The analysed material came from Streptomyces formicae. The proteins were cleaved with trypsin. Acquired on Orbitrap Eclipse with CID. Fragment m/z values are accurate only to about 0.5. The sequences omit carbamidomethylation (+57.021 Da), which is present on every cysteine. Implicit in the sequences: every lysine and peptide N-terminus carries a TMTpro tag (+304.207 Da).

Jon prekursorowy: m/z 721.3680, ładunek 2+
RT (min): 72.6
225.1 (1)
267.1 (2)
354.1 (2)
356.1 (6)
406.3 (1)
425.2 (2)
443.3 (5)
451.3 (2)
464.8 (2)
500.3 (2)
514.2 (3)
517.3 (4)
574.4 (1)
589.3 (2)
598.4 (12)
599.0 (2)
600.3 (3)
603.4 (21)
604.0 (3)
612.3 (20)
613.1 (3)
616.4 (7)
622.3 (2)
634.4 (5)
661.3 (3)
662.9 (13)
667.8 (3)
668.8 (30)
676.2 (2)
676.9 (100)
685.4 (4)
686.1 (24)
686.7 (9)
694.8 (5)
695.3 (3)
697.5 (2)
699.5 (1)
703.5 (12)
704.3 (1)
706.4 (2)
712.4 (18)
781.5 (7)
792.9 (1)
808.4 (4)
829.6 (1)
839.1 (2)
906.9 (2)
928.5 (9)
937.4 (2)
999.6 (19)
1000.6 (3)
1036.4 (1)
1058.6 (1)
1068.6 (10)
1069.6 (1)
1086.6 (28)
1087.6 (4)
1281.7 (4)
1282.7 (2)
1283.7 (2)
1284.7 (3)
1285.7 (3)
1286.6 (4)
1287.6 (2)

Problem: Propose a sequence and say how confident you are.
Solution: TVEFFASHEA (prob. 99%)

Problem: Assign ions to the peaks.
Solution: {"b9++": 676.9, "b7+": 1086.6, "b8-H2O++": 603.4, "b8++": 612.3, "b6+": 999.6, "precursor-H2O++": 712.4, "b7-H2O+": 1068.6, "b5+": 928.5, "b4+": 781.5, "b3-H2O+": 616.4, "y3+": 356.1, "b3+": 634.4, "y4+": 443.3, "b7+ isotope": 1087.6, "y7+": 808.4, "y6+": 661.3, "b6+ isotope": 1000.6, "y5+": 514.2, "y4-H2O+": 425.2, "b7-H2O+ isotope": 1069.6}

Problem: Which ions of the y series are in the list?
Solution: y3, y4, y5, y6 and y7.

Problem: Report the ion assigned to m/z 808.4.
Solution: m/z 808.4 is due to y7+, that is, the last 7 residues (FFASHEA), charge 1+.